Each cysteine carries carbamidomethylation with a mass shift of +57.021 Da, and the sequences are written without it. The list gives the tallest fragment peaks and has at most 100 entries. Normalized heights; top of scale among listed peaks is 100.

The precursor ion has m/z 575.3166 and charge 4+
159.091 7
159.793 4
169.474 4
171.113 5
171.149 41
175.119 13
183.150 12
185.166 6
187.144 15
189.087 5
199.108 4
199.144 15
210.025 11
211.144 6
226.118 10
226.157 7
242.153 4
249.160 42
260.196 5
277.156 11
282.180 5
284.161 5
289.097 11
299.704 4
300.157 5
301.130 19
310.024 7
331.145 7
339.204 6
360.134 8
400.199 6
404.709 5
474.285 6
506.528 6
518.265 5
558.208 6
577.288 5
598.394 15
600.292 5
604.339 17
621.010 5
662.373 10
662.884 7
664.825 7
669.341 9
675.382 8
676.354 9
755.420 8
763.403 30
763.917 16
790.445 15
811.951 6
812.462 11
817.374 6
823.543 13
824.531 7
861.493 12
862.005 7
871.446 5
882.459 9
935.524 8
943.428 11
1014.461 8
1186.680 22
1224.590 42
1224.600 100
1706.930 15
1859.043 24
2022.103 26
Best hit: YIYHVLWHSEFPKPQILK
Certainty: near certain
Mods: none; Backbone bonds with an ion: 13 of 17; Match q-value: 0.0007; Protein: Protein mono-ADP-ribosyltransferase PARP9 (PARP9, Q8IXQ6); Measured neutral mass: 2297.237 Da
Fragment matches: Imm-W at 159.091 | y3²⁺ at 187.144 | a2 at 249.160 | y2 at 260.196 | b2 at 277.156 | y5²⁺ at 299.704 | int(PQI) at 339.204 | int(YHV) at 400.199 | b4 at 577.288 | y5 at 598.394 | b9²⁺ at 600.292 | y11²⁺ at 662.373 | b10²⁺ at 664.825 | b5 at 676.354 | y12²⁺ at 755.420 | y13²⁺ at 811.951 | y7 at 823.543 | y14²⁺ at 861.493 | y10 at 1186.680 | y15 at 1859.043 | y16 at 2022.103

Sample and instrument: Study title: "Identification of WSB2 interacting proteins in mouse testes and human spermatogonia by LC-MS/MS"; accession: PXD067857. Species listed for the study: Homo sapiens and Mus musculus. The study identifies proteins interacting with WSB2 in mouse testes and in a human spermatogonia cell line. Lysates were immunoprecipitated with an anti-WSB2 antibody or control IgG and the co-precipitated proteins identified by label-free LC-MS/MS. Sample details: material: spermatogonia cell line lysate; treatment: anti-WSB2 pull-down. Protease: trypsin. Analysis was carried out on Orbitrap Fusion Lumos. Processing: isotope clusters collapsed and converted to charge 1; other peaks left as measured.